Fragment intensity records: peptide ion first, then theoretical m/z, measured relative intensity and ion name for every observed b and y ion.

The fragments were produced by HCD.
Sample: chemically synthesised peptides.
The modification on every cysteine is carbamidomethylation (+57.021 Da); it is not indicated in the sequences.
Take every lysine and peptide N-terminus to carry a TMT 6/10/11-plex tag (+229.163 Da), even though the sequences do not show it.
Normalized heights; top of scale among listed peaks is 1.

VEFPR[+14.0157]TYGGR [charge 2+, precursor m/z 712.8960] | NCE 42
175.1190  0.66 = y1
232.1404  0.06 = y2
289.1619  0.10 = y3
329.2386  0.55 = b1
410.7249  0.11 = y7++
436.7632  0.07 = b5++
452.2252  0.14 = y4
458.2812  1.00 = b2
484.2591  0.30 = y8++
548.7803  0.02 = y9++
553.2729  0.17 = y5
605.3496  0.59 = b3
625.8402  0.03 = b9++
702.4024  0.06 = b4
820.4424  0.04 = y7
872.5192  0.02 = b5
967.5108  0.05 = y8
1096.5535  0.06 = y9

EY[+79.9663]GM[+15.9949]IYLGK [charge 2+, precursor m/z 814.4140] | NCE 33
359.2128  0.55 = b1
376.2757  0.44 = y1
433.2972  1.00 = y2
546.3813  0.62 = y3
602.2424  0.23 = b2
659.2639  0.12 = b3
709.4446  0.75 = y4
806.2993  0.17 = b4
822.5287  0.32 = y5
919.3834  0.13 = b5
1026.5856  0.07 = y7
1082.4468  0.10 = b6
1195.5308  0.16 = b7
1252.5522  0.08 = b8

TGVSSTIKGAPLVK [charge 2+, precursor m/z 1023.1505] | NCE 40
331.2179  0.22 = b1
376.2757  1.00 = y1
388.2393  0.29 = b2
475.3441  0.25 = y2
487.3078  0.32 = b3
574.3398  0.25 = b4
585.9023  0.06 = y7++
588.4282  0.06 = y3
616.8843  0.08 = b8++
645.3951  0.16 = b9++
661.3718  0.85 = b5
680.9136  0.31 = b10++
685.4810  0.87 = y4
729.4401  0.08 = b11++
756.5181  0.13 = y5
762.4195  0.43 = b6
785.9821  0.13 = b12++
813.5396  0.30 = y6
875.5035  0.25 = b7
1170.7975  0.15 = y7
1232.7615  0.31 = b8
1289.7830  0.30 = b9
1360.8201  0.25 = b10
1570.9569  0.08 = b12

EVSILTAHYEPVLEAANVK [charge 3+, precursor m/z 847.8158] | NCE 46
359.2128  0.36 = b1
376.2757  0.55 = y1
458.2812  0.37 = b2
475.3441  0.13 = y2
540.8162  0.05 = b8++
545.3132  0.93 = b3
589.3871  0.16 = y3
658.3973  1.00 = b4
660.4242  0.14 = y4
731.4613  0.14 = y5
771.4814  0.59 = b5
860.5039  0.07 = y6
872.5291  0.38 = b6
943.5662  0.19 = b7
973.5880  0.06 = y7

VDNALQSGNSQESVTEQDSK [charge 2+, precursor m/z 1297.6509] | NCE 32
329.2386  0.15 = b1
376.2757  0.17 = y1
444.2656  0.57 = b2
463.3078  1.00 = y2
558.3085  0.18 = b3
578.3347  0.18 = y3
629.3456  0.29 = b4
706.3933  0.25 = y4
742.4297  0.39 = b5
835.4359  0.14 = y5
870.4882  0.36 = b6
936.4836  0.29 = y6
957.5203  0.15 = b7
1014.5417  0.05 = b8
1035.5520  0.07 = y7
1122.5840  0.18 = y8
1128.5847  0.09 = b9
1215.6167  0.05 = b10
1251.6266  0.08 = y9
1343.6753  0.04 = b11
1379.6852  0.02 = y10
1466.7172  0.03 = y11
1472.7179  0.05 = b12
1559.7499  0.02 = b13
1637.7816  0.03 = y13
1658.8184  0.02 = b14
1724.8136  0.02 = y14

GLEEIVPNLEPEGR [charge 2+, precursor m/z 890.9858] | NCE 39
175.1190  0.16 = y1
232.1404  0.50 = y2
287.1917  0.29 = b1
361.1830  0.02 = y3
400.2757  0.22 = b2
458.2358  0.96 = y4
529.3184  0.35 = b3
587.2784  0.06 = y5
658.3609  1.00 = b4
700.3624  0.07 = y6
771.4450  0.89 = b5
814.4053  0.04 = y7
870.5134  0.86 = b6
911.4581  0.63 = y8
967.5662  0.02 = b7
1010.5266  0.18 = y9
1081.6091  0.09 = b8
1123.6106  0.17 = y10
1194.6931  0.04 = b9
1252.6532  0.15 = y11
1323.7357  0.10 = b10
1381.6958  0.14 = y12
1494.7799  0.04 = y13
1549.8311  0.01 = b12

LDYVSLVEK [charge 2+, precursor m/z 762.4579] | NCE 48
343.2543  0.20 = b1
376.2757  0.21 = y1
458.2812  1.00 = b2
505.3183  0.11 = y2
604.3867  0.06 = y3
621.3445  0.25 = b3
717.4708  0.02 = y4
720.4130  0.11 = b4
804.5028  0.03 = y5
807.4450  0.12 = b5
903.5712  0.01 = y6
920.5291  0.02 = b6

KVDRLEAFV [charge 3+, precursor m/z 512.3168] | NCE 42
118.0863  0.29 = y1
265.1547  0.31 = y2
294.2177  0.13 = b1++
343.7519  0.16 = b2++
401.2654  1.00 = b3++
535.8580  0.04 = b5++
600.3793  0.60 = b6++
635.8978  0.16 = b7++
709.4320  0.03 = b8++
734.4196  0.23 = y6
801.5234  0.10 = b3
849.4465  0.07 = y7
948.5149  0.09 = y8

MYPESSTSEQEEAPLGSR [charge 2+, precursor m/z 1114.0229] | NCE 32
175.1190  0.09 = y1
319.1725  0.03 = y3
361.2107  0.74 = b1
524.2740  1.00 = b2
529.3093  0.24 = y5
600.3464  0.35 = y6
729.3890  0.16 = y7
750.3694  0.19 = b4
837.4014  0.08 = b5
852.3896  0.03 = y16++
858.4316  0.07 = y8
924.4334  0.05 = b6
933.9213  0.11 = y17++
986.4902  0.10 = y9
1025.4811  0.06 = b7
1112.5132  0.05 = b8
1202.5648  0.06 = y11
1241.5558  0.07 = b9
1303.6124  0.05 = y12
1390.6445  0.06 = y13
1477.6765  0.07 = y14
1627.6995  0.06 = b12
1703.7719  0.15 = y16
1866.8352  0.04 = y17

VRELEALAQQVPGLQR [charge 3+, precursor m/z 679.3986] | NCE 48
175.1190  0.74 = y1
243.1735  0.15 = b2++
285.6715  0.13 = y5++
303.1775  0.13 = y2
307.6948  0.21 = b3++
329.2386  0.14 = b1
364.2368  0.09 = b4++
399.2350  0.08 = y7++
416.2616  0.07 = y3
428.7581  1.00 = b5++
464.2767  0.61 = b6++
473.2831  0.29 = y4
485.3397  0.07 = b2
520.8187  0.42 = b7++
555.3250  0.01 = y10++
556.3373  0.25 = b8++
570.3358  0.96 = y5
614.3823  0.05 = b3
620.3666  0.14 = b9++
669.4042  0.15 = y6
684.3959  0.03 = b10++
727.4664  0.03 = b4
797.4628  0.09 = y7
856.5090  0.26 = b5
925.5214  0.05 = y8
927.5461  0.19 = b6
996.5585  0.06 = y9
1040.6301  0.09 = b7
1109.6426  0.01 = y10
1111.6672  0.08 = b8
1180.6797  0.01 = y11
1239.7258  0.03 = b9